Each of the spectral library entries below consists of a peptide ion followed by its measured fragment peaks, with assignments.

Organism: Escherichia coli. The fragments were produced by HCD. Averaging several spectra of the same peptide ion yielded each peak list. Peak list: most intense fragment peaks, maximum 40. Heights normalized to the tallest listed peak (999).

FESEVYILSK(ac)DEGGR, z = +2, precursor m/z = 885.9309
124.503=106; 124.514=112; 124.525=99; 124.532=93; 124.539=133
124.550=121; 124.564=74; 136.076=102 = imm(Y); 175.119=105 = y1; 199.071=68
230.113=72; 249.123=373 = a2; 263.139=58 = internal VY; 277.118=506 = b2; 289.162=199 = y3
298.140=69 = internal SEV-H2O; 301.770=61; 301.788=136; 316.150=288 = internal SEV; 328.113=81
346.143=108 = b3-H2O; 364.150=185 = b3; 418.204=283 = y4; 427.182=63; 461.203=58
475.182=184 = b4-H2O; 479.214=77 = internal SEVY; 493.193=209 = b4; 533.231=167 = y5; 564.265=92 = a5
574.247=68 = b5-H2O; 592.257=85 = b5; 703.336=208 = y6; 755.323=65 = b6; 790.368=789 = y7
903.452=931 = y8; 1016.536=598 = y9; 1179.599=999 = y10; 1278.669=237 = y11; 1494.743=183 = y13
Estimated confidence: very high

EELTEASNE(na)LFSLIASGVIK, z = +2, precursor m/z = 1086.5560
102.055=129 = a1; 120.081=296 = imm(F); 129.102=463 = y1-H2O; 130.087=340 = y1-NH3; 147.113=728 = y1
175.119=197; 197.129=179 = internal LT-H2O; 213.087=179; 215.139=165 = internal LT; 231.098=582 = a2
241.082=294 = b2-H2O; 244.130=132 = internal SGV; 259.093=999 = b2; 260.197=590 = y2; 326.171=195
354.166=137 = b3-H2O; 367.125=128; 372.177=190 = b3; 384.151=123; 412.146=144
416.288=133 = y4; 437.204=228; 455.215=225 = b4-H2O; 503.319=162 = y5; 511.215=318
596.339=155; 1056.615=120; 1169.694=143; 1354.589=140 = b12-H2O; 1372.609=150
1412.773=145 = y13; 1457.685=169 = a13; 1485.678=179 = b13; 1499.806=300 = y14; 1570.825=333
1641.820=120; 1699.892=182 = y16; 1785.874=130; 1800.946=134 = y17; 1884.910=239
Estimated confidence: very high

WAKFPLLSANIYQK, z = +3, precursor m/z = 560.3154
120.081=896 = imm(F); 127.016=343; 129.102=688 = y1-H2O; 130.086=174 = y1-NH3; 131.081=176
132.081=256; 136.076=453 = imm(Y); 147.113=292 = y1; 155.047=386; 157.133=163
159.092=565 = imm(W); 170.060=316; 175.119=207; 183.078=856; 183.149=196 = internal PL-CO
185.128=257; 200.139=235 = internal AK; 201.123=232 = internal LS; 211.144=162 = internal PL; 230.112=179
233.165=355; 258.145=246 = y2-NH3; 273.119=214 = internal SAN; 275.171=247 = y2; 292.129=170 = internal YQ
349.704=167; 358.213=287 = internal FPL; 438.234=621 = y3; 516.258=208 = b4-NH3; 533.287=379 = b4
551.320=191 = y4; 665.361=390 = y5; 708.903=185; 736.401=319 = y6; 743.424=458 = b6
769.492=588; 823.430=999 = y7; 925.583=179; 936.514=314 = y8; 1026.630=286
Estimated confidence: very high

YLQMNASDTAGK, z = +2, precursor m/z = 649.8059
101.071=356 = imm(Q); 110.072=74; 112.051=92; 120.081=48; 129.102=257 = y1-H2O
130.086=71 = y1-NH3; 131.118=39; 136.076=999 = imm(Y); 147.113=126 = y1; 155.081=34
158.092=38 = internal NA-CO; 167.081=90; 175.119=83; 184.108=59; 186.088=44 = internal NA
186.124=61 = y2-H2O; 197.128=37; 201.124=60; 204.134=223 = y2; 226.119=51
232.111=35 = internal QM-CO; 242.150=102 = internal LQ; 243.079=35; 249.160=685 = a2; 260.107=35 = internal QM
275.171=127 = y3; 277.154=171 = b2; 357.121=117; 376.220=166 = y4; 405.213=147 = b3
428.160=55; 491.246=82 = y5; 502.726=175 = y10-H2O(2+); 578.278=188 = y6; 746.332=41 = y8-NH3
763.358=234 = y8; 894.397=297 = y9; 1004.447=40 = y10-H2O; 1005.431=160 = y10-NH3; 1022.456=142 = y10
Estimated confidence: very high